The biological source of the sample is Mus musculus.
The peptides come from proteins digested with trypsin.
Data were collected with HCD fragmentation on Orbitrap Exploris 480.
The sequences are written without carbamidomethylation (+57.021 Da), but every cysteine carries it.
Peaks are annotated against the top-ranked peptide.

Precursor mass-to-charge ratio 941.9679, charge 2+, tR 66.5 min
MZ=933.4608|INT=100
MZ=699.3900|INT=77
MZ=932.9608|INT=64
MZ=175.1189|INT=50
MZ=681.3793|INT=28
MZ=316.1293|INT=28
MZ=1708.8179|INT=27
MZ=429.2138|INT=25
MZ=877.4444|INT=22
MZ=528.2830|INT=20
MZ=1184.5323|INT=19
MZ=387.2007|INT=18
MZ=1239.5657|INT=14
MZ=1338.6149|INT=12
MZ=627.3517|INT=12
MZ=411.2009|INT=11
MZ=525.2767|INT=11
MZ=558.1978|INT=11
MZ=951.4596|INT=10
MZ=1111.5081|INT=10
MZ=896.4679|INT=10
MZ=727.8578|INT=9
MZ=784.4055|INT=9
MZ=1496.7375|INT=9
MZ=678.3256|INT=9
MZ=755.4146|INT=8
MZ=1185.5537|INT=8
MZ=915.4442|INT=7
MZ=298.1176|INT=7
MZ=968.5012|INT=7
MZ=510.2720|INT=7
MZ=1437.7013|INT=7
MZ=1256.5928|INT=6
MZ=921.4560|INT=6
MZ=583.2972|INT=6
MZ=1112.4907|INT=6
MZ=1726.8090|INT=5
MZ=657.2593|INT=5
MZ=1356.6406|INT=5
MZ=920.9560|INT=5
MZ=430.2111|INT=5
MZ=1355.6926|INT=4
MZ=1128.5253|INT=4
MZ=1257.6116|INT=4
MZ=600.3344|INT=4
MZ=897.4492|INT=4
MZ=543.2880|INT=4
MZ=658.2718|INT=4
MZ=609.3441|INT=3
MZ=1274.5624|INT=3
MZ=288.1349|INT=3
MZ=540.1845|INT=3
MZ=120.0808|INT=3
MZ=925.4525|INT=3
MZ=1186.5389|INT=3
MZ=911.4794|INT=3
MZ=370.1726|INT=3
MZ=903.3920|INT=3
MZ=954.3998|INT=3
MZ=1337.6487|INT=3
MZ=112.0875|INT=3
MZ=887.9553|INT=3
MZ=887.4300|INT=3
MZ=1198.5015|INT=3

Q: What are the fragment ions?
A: y1 +R at 175.1189; y3 +PD at 387.2007; y6 +VGR at 699.3900; y8 +PD at 911.4794; y9 +G at 968.5012; y10 +C at 1128.5253; y11 +Q at 1256.5928; y12^2+ +V at 678.3256; y13^2+ +V at 727.8578; y14^2+ +I at 784.4055; y15^2+ +W at 877.4444; b2 +EW at 316.1293; b3 +I at 429.2138; b4 +V at 528.2830; b5 +V at 627.3517; b6 +Q at 755.4146; b7 +C at 915.4442; b10 +GPD at 1184.5323; b13 +VGR at 1496.7375; b15 +PD at 1708.8179; y3-NH3 at 370.1726; y5-NH3 at 583.2972; y6-H2O at 681.3793; y9-NH3 at 951.4596; y10-NH3 at 1111.5081; y11-NH3 at 1239.5657; y12-H2O at 1337.6487; y12-NH3 at 1338.6149; y13-NH3 at 1437.7013; b2-H2O at 298.1176; b3-H2O at 411.2009; b4-H2O at 510.2720; b5-H2O at 609.3441; a2 at 288.1349; precursor-H2O^2+ at 932.9608; precursor-NH3^2+ at 933.4608; internal PDVGR at 525.2767; imm R-NH3 at 112.0875

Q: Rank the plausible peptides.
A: EWIVVQCGPDVGRPDR, firm, 99%

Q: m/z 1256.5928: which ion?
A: m/z 1256.5928 = y11; the last 11 residues (QCGPDVGRPDR), charge 1+.